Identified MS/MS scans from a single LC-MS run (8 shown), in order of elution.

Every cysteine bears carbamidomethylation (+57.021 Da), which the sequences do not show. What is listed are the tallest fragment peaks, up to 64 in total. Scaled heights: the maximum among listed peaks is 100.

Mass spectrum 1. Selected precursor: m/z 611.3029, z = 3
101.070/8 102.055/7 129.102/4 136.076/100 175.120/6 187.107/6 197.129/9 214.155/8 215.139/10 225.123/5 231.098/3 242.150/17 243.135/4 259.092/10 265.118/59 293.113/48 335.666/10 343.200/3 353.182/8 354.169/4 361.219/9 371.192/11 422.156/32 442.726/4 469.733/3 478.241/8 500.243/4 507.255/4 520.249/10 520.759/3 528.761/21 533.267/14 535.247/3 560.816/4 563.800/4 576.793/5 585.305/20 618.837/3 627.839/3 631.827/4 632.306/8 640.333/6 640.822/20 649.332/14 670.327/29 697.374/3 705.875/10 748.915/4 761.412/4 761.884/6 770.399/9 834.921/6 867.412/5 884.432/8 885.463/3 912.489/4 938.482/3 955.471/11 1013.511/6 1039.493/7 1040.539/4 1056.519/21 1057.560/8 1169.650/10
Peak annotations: 101.070: Imm-Q, 102.055: Imm-E, 136.076: Imm-Y, 175.120: y(1), 187.107: internal-SV, 197.129: internal-IT-H2O, 214.155: internal-LQ-CO, 215.139: internal-IT, 225.123: internal-EL-H2O, 231.098: internal-EE-CO, 242.150: internal-LQ, 243.135: internal-EL, 259.092: internal-EE, 265.118: a(2), 293.113: b(2), 335.666: y(6)++, 343.200: internal-QIT, 353.182: internal-ELQ-H2O, 361.219: y(3), 371.192: internal-ELQ, 422.156: b(3), 442.726: y(8)++, 478.241: y(9)++, 520.249: y(10)-NH3++, 528.761: y(10)++, 533.267: y(5), 576.793: y(11)-NH3++, 585.305: y(11)++, 640.333: y(12)-H2O++, 640.822: y(12)-NH3++, 649.332: y(12)++, 670.327: y(6), 705.875: y(13)++, 761.884: y(14)-NH3++, 770.399: y(14)++, 834.921: y(15)++, 867.412: y(8)-NH3, 884.432: y(8), 955.471: y(9), 1039.493: y(10)-NH3, 1056.519: y(10)
Sequence: YEELQITAGR(+0.98)HGDSVR
Match probability: 0.99
Bonds covered: 12 of 15 | Taxon: Homo sapiens | Measured neutral mass: 1830.887 Da | Order not fixed by the main ion series: G9-R10, G12-D13, S14-V15

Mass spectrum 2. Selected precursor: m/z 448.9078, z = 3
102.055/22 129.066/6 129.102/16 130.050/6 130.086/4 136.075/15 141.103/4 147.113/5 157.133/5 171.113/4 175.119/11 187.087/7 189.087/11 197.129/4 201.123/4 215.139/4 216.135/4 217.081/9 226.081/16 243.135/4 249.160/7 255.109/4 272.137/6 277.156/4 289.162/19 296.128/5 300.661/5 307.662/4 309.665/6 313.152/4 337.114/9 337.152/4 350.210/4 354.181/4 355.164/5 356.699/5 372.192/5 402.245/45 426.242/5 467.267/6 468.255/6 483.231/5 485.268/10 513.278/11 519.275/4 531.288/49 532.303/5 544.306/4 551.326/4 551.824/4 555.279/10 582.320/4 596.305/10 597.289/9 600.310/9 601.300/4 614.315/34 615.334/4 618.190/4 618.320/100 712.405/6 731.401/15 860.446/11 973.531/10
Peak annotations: 102.055: Imm-E, 129.066: a(1), 175.119: y(1), 189.087: internal-SE-CO, 201.123: internal-IS, 215.139: internal-IE-CO, 216.135: internal-SK, 217.081: internal-SE, 226.081: b(2)-H2O, 243.135: internal-IE, 272.137: y(2)-NH3, 289.162: y(2), 300.661: y(5)-H2O++, 307.662: b(5)++, 309.665: y(5)++, 354.181: b(3)-H2O, 355.164: b(3)-NH3, 402.245: y(3), 485.268: b(4), 513.278: y(4)-H2O, 531.288: y(4), 596.305: b(5)-H2O, 597.289: b(5)-NH3, 600.310: y(5)-H2O, 601.300: y(5)-NH3, 614.315: b(5), 618.320: y(5), 731.401: y(6), 860.446: y(7), 973.531: y(8)
Sequence: (+42.01)-NSKIEISELNR
Match probability: 0.99
Bonds covered: 8 of 10 | Taxon: Homo sapiens | Measured neutral mass: 1343.702 Da | Order not fixed by the main ion series: N1-K3

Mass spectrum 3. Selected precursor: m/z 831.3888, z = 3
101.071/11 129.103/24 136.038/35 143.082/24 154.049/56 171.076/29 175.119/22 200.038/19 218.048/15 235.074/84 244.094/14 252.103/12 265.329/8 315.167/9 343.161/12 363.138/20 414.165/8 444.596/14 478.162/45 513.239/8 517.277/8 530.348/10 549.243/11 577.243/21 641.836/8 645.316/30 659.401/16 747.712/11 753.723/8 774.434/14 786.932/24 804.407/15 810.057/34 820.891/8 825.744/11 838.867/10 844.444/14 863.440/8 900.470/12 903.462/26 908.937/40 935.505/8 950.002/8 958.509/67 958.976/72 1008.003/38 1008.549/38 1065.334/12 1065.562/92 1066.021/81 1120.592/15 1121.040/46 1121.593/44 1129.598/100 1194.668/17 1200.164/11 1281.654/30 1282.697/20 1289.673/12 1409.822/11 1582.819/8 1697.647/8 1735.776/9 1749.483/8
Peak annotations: 101.071: Imm-Q, 171.076: b(2)-CH4SO, 175.119: y(1), 235.074: b(2), 343.161: internal-QDV, 363.138: b(3), 414.165: b(4)-CH4SO, 478.162: b(4), 530.348: y(4), 810.057: p-CH4SO+++, 903.462: y(7), 908.937: y(14)++, 1008.003: y(16)++, 1121.040: y(18)-NH3++, 1281.654: y(10)
Sequence: SM(+15.99)QDVVEDYKSKYEDEINKR
Match probability: 0.90
Bonds covered: 8 of 19 | Taxon: Homo sapiens | Measured neutral mass: 2491.145 Da | Order not fixed by the main ion series: S1-M2, E7-K10, S11-Y13, E14-E16, I17-K19

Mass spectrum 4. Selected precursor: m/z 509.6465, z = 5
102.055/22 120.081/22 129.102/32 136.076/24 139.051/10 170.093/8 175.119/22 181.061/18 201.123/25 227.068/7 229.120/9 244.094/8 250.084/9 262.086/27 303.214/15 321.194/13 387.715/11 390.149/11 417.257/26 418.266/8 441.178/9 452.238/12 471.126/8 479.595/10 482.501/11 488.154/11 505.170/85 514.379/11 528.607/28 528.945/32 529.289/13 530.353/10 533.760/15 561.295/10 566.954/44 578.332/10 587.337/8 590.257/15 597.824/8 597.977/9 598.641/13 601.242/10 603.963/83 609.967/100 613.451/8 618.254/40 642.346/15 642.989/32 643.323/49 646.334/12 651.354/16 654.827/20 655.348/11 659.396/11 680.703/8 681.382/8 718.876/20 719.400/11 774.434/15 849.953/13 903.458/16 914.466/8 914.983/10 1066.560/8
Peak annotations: 102.055: Imm-E, 120.081: Imm-F, 136.076: Imm-Y, 175.119: y(1), 201.123: internal-DL-CO, 229.120: internal-DL, 244.094: internal-QD, 262.086: b(2), 303.214: y(2), 321.194: y(5)-H2O++, 387.715: y(6)++, 390.149: b(3), 417.257: y(3), 452.238: y(7)++, 479.595: y(11)+++, 488.154: b(4)-NH3, 505.170: b(4), 528.607: y(12)+++, 528.945: y(12)+++ 13C, 533.760: y(8)++, 566.954: y(13)+++, 590.257: a(5), 609.967: y(14)+++, 618.254: b(5), 642.346: y(5)-NH3, 642.989: y(15)+++, 643.323: y(15)+++ 13C, 654.827: y(10)++, 659.396: y(5), 718.876: y(11)++, 903.458: y(7)
Sequence: NM(+15.99)QDLVEDFKNKYEDEINKR
Match probability: 0.99
Bonds covered: 16 of 19 | Taxon: Homo sapiens | Measured neutral mass: 2543.196 Da | Order not fixed by the main ion series: N1-M2, N11-K12, E16-I17

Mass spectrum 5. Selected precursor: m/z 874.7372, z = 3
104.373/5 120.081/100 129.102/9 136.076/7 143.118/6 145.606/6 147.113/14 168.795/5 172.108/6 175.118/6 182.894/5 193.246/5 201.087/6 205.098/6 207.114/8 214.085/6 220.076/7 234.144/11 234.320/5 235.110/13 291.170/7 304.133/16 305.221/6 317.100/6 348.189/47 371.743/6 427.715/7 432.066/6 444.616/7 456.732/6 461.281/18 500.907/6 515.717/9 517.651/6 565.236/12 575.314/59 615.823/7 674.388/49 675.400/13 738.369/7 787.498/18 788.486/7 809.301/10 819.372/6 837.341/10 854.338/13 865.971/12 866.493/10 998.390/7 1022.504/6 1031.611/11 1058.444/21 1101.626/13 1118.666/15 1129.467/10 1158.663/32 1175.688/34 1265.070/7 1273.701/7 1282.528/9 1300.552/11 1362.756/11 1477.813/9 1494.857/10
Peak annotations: 120.081: Imm-F, 129.102: y(1)-H2O, 147.113: y(1), 207.114: a(2), 234.144: y(2), 235.110: b(2), 291.170: y(3), 304.133: b(3)-H2O, 348.189: y(4), 575.314: y(6), 674.388: y(7)
Sequence: FSSCGGGGGSFGAGGGFGSRSLVNLGGSK at M+1
Match probability: 0.90
Bonds covered: 7 of 28 | Taxon: Homo sapiens | Measured neutral mass: 2621.190 Da (M+1 peak) | Order not fixed by the main ion series: F1-S2, S3-L22, N24-L25

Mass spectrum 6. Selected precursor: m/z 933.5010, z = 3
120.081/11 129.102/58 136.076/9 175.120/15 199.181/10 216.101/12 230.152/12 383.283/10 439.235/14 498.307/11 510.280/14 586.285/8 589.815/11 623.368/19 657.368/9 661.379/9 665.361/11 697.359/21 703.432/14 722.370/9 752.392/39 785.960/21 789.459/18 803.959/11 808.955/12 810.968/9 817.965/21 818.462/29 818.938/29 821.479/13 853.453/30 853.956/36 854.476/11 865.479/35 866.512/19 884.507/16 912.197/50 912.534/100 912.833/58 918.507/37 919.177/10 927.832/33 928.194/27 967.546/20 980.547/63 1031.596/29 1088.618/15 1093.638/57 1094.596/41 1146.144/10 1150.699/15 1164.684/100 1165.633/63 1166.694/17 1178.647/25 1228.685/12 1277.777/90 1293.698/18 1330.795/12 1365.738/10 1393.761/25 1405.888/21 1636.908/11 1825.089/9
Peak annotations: 136.076: Imm-Y, 175.120: y(1), 199.181: a(2), 383.283: b(3), 439.235: y(3), 498.307: b(4), 510.280: y(4), 623.368: y(5), 661.379: b(5), 697.359: b(11)++, 752.392: y(6), 810.968: y(14)++, 853.453: b(14)++, 853.956: b(14)++ 13C, 865.479: y(7), 927.832: p-NH3+++
Sequence: LLRDYQELM(+15.99)NTKLALDLEIATYR
Match probability: 0.90
Bonds covered: 12 of 22 | Taxon: Homo sapiens | Measured neutral mass: 2797.481 Da | Order not fixed by the main ion series: L1-R3, Q6-M9, N10-T11, K12-A14, L15-D16, T21-Y22

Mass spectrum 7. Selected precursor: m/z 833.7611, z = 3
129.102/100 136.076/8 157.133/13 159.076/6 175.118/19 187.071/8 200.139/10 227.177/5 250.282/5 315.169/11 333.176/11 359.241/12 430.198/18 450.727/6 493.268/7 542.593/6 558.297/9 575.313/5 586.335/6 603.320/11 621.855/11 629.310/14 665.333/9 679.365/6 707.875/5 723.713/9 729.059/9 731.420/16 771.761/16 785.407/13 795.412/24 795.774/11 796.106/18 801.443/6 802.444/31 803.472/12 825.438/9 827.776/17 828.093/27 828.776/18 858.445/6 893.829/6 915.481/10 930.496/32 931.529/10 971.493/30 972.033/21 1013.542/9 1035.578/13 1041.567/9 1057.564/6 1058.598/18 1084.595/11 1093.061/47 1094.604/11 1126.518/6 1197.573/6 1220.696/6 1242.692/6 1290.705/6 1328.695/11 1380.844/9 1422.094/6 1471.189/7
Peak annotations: 159.076: a(2), 175.118: y(1), 187.071: b(2), 315.169: b(3), 359.241: y(3), 430.198: b(4), 450.727: b(8)++, 558.297: b(5), 586.335: y(10)++, 603.320: y(5), 621.855: y(11)++, 629.310: b(11)++, 679.365: y(12)++, 731.420: y(6), 785.407: b(7), 802.444: y(7), 827.776: p-H2O+++, 828.093: p-NH3+++, 930.496: y(8), 971.493: y(17)++, 1013.542: b(9), 1093.061: y(19)++, 1242.692: y(11)
Sequence: DAKN(+0.98)KLNDLEDALQQAKEDLAR
Match probability: 0.98
Bonds covered: 16 of 21 | Taxon: Homo sapiens | Measured neutral mass: 2498.261 Da | Order not fixed by the main ion series: D1-A2, L6-N7, L13-Q14, E18-D19, L20-A21

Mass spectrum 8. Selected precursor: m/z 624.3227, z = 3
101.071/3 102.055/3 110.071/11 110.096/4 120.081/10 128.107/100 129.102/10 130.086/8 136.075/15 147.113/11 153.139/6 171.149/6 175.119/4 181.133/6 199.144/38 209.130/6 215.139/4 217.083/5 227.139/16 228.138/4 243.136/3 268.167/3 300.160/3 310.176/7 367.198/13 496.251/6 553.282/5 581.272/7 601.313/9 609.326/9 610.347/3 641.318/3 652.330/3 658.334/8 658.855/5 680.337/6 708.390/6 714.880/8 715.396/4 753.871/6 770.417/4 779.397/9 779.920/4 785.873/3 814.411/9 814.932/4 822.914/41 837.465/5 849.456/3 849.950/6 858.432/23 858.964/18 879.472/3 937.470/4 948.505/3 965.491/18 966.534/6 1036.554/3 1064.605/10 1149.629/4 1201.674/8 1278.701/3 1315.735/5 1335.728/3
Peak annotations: 101.071: Imm-Q, 102.055: Imm-E, 110.071: Imm-H, 128.107: a(1), 129.102: y(1)-H2O, 130.086: y(1)-NH3, 136.075: Imm-Y, 147.113: y(1), 199.144: a(2), 209.130: b(2)-H2O, 217.083: internal-SE, 227.139: b(2), 310.176: y(2), 367.198: y(3), 601.313: y(10)++, 609.326: y(5), 652.330: b(6)-H2O, 658.334: y(11)++, 708.390: y(6), 714.880: y(12)++, 779.397: y(13)++, 822.914: y(14)++, 858.432: y(15)++, 965.491: y(8)
Sequence: (+42.01)-LASELNHVQEVLEGYK
Match probability: 0.99
Bonds covered: 12 of 15 | Measured neutral mass: 1869.946 Da | Order not fixed by the main ion series: H7-V8, Q9-E10, L12-E13

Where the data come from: Species: Homo sapiens. Digested with trypsin. Fragmentation technique: HCD.